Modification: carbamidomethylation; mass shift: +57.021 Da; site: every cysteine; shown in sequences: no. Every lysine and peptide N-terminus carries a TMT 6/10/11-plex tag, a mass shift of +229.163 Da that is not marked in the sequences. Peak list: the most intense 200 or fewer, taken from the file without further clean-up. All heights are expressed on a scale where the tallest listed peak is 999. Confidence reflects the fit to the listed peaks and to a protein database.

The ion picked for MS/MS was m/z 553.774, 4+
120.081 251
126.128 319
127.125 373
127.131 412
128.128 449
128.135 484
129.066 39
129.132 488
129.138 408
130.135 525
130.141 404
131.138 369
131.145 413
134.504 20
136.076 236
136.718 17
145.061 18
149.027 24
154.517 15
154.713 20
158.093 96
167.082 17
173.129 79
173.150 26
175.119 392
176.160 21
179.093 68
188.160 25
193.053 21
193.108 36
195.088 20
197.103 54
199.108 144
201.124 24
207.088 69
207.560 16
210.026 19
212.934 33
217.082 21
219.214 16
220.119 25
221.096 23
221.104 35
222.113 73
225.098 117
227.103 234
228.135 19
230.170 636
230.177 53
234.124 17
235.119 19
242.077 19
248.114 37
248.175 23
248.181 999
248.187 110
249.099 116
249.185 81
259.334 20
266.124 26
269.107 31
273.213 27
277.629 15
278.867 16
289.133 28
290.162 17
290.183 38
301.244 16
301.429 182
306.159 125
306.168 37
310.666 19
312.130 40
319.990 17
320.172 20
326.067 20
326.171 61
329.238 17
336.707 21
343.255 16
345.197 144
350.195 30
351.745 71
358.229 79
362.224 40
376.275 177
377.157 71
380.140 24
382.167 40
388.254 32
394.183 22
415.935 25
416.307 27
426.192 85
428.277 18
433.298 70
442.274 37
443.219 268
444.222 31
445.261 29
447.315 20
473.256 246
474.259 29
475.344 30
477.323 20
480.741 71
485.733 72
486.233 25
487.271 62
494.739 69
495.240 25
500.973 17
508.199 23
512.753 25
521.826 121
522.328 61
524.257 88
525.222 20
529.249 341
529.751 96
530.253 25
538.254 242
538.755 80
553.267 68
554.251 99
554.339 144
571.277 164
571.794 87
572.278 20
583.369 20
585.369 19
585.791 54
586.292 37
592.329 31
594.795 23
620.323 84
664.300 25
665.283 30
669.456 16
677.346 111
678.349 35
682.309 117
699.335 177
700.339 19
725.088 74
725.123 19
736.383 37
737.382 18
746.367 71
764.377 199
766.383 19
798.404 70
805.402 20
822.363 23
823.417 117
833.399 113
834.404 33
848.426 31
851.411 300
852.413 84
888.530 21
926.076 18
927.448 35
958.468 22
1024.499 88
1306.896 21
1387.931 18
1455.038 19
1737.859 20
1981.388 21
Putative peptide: DQFGSSHSLPEVQQHMR - 0.99
Formula: C91[13C]4H147N28[15N]O30S; Monoisotopic mass: 2211.0694 Da; Explained intensity: 70%; Backbone bonds with an ion: 16 of 16; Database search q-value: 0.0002; Protein's organism: Mus musculus; Neutral mass: 2211.067 Da
Marked peaks:
y1 +R 175.119
y2 +M 306.159
y3 +H 443.219
y3++ 222.113
y4 +Q 571.277
y5 +Q 699.335
y6 +V 798.404
y7 +E 927.448
y8 +P 1024.499
y8++ 512.753
b1 +D 345.197
b2 +Q 473.256
b3 +F 620.323
b4 +G 677.346
b5 +S 764.377
b6 +S 851.411
b7++ +H 494.739
b8++ +S 538.254
b9++ +L 594.795
y1-NH3 158.093
y2-NH3 289.133
y3-NH3 426.192
y4-H2O 553.267
y4-NH3++ 277.629
y5-NH3 682.309
b5-H2O 746.367
b6-H2O 833.399
b7-H2O++ 485.733
b8-H2O++ 529.249
b9-H2O++ 585.791
a2 445.261
a3 592.329
a5 736.383
a6 823.417
internal-GS 145.061
internal-SL-CO 173.129
internal-SH-CO 197.103
internal-PE-CO 199.108
internal-SL 201.124
internal-SH-H2O 207.088
internal-SH 225.098
internal-PE 227.103
internal-VQ 228.135
internal-QH 266.124
internal-HM 269.107
internal-SSH 312.130
internal-PEV 326.171
internal-QQH 394.183
internal-QQHM 525.222
immonium F 120.081
tag ion 230.170
reporter ion 126.128
reporter ion 127.125
reporter ion 127.131
reporter ion 128.128
reporter ion 128.135
reporter ion 129.132
reporter ion 129.138
reporter ion 130.135
reporter ion 130.141
reporter ion 131.138
reporter ion 131.145
y3 isotope 444.222
b2 isotope 474.259
b7-H2O++ isotope 486.233
b7++ isotope 495.240
b8-H2O++ isotope 529.751
b8-H2O++ 2nd isotope 530.253
b8++ isotope 538.755
y4 isotope 572.278
b9-H2O++ isotope 586.292
b4 isotope 678.349
y5 isotope 700.339
a5 isotope 737.382
b6-H2O isotope 834.404
b6 isotope 852.413

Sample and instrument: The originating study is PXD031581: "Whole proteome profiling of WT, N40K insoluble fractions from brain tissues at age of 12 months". Species: Mus musculus. Enzymatic digestion was performed using trypsin. Fragmentation: HCD; instrument: Q Exactive HF.